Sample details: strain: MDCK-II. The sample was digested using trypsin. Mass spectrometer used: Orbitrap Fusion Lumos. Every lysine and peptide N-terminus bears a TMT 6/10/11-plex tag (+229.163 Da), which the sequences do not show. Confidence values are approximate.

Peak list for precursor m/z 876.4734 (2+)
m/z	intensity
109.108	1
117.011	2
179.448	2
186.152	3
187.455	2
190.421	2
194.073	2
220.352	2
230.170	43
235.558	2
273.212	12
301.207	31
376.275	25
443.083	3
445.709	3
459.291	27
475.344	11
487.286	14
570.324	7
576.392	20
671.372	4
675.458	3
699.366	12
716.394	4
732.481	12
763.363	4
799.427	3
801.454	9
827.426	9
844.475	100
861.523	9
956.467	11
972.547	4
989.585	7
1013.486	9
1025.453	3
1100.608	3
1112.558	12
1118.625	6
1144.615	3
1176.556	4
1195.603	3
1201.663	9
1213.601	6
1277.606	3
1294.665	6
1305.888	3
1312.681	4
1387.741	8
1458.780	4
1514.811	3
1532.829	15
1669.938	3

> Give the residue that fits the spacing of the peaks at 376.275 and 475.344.
The gap comes to 99.069. The residue that fits is valine (V), residue mass 99.068.

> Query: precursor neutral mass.
The calculation (m/z − 1.00728) × 2 returns 1750.932 Da.

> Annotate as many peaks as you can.
y1 +K: 376.275
y2 +V: 475.344
y3 +T: 576.392
y4 +V: 675.458
y5 +G: 732.481
y6 +E: 861.523
y7 +Q: 989.585
y8 +E: 1118.625
b1 +A: 301.207
b2 +W: 487.286
b4 +M[+15.9949]E: 763.363
b8: 1176.556
b9 +T: 1277.606
y7-17: 972.547
y8-18: 1100.608
y9-64: 1201.663
y10-64: 1387.741
b3-64: 570.324
b4-64: 699.366
b5-64: 827.426
b6-64: 956.467
b7-64: 1013.486
b8-64: 1112.558
b9-64: 1213.601
b10-64: 1312.681
a1: 273.212
a2: 459.291
precursor-64(2+): 844.475
cleaved tag: 230.170

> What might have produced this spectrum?
AWM[+15.9949]EQEGVTVK
How sure: 0.99